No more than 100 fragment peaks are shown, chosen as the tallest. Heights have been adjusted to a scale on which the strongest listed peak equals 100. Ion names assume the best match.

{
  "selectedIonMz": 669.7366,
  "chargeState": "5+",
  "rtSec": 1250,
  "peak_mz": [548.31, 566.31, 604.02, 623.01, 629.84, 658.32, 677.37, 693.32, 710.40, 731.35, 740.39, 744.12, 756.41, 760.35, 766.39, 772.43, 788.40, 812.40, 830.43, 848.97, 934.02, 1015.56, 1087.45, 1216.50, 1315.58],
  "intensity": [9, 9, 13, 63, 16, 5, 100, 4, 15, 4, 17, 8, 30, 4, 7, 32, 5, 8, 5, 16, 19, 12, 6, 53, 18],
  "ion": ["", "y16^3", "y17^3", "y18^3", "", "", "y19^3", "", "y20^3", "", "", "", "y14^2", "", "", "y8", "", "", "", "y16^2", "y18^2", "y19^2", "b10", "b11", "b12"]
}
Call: VKNVADDDDDEVYGLGKPQKEEKPVDAATAK
Posterior probability: 90%
Formula: C143H230N38O54
Theoretical neutral mass: 3343.6420 Da
Precursor mass error: +1.4 ppm

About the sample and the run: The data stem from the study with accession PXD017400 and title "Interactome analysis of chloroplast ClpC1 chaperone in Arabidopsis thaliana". Taxonomy: Arabidopsis thaliana. Experimental condition: material: rosette leaf, StrepTactin affinity eluate. Digestion enzyme: trypsin. MS/MS acquired on Q Exactive.